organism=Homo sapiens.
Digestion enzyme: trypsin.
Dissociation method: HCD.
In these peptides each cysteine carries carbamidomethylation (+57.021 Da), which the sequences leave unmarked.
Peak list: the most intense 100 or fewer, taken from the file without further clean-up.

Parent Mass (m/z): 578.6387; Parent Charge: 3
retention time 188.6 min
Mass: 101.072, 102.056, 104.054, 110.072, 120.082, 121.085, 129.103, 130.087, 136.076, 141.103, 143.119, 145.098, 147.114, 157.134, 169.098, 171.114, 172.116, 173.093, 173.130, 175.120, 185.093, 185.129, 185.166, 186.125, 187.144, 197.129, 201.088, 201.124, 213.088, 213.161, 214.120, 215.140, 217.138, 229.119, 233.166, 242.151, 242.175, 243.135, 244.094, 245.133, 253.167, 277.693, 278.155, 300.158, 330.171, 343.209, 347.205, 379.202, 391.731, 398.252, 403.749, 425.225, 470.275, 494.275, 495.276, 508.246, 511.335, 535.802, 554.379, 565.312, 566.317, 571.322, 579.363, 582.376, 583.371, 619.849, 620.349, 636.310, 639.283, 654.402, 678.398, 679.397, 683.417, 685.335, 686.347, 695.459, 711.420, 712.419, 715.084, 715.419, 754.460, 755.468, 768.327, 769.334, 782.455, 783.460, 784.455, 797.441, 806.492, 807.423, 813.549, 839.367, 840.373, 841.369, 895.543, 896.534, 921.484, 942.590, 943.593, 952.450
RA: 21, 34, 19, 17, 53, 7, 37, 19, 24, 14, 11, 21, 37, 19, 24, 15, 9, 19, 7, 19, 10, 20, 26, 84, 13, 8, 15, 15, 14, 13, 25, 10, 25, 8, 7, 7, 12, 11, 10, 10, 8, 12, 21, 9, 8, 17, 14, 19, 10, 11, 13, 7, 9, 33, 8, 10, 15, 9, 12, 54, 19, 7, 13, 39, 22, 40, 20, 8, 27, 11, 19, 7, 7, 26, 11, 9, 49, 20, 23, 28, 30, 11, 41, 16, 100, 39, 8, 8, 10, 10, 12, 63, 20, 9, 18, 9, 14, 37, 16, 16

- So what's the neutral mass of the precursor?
  1732.894 Da, the result of (m/z minus 1.00728) times 3.

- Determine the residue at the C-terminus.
  K = lysine.

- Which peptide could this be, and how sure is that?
  * LRAELAGALAEMETMK: 99%

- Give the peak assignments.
  102.056 immonium E, 104.054 immonium M, 129.103 y1-H2O+, 130.087 y1-NH3+, 147.114 y1+, 242.151 internal LAG, 253.167 b2-NH3+, 278.155 y2+, 347.205 b7-H2O++, 379.202 y3+, 391.731 b8++, 470.275 b4+, 508.246 y4+, 639.283 y5+, 654.402 b6+, 711.420 b7+, 712.419 b7+ iso1, 754.460 a8+, 755.468 a8+ iso1, 768.327 y6+, 769.334 y6+ iso1, 782.455 b8+, 783.460 b8+ iso1, 839.367 y7+, 840.373 y7+ iso1, 841.369 y7+ iso2, 895.543 b9+, 952.450 y8+
Likely also present: LRQLALETIDINKDPYFMK (4+, m/z 577.82): 398.252 b3+, 425.225 y3+, 511.335 b4+, 582.376 b5+, 695.459 b6+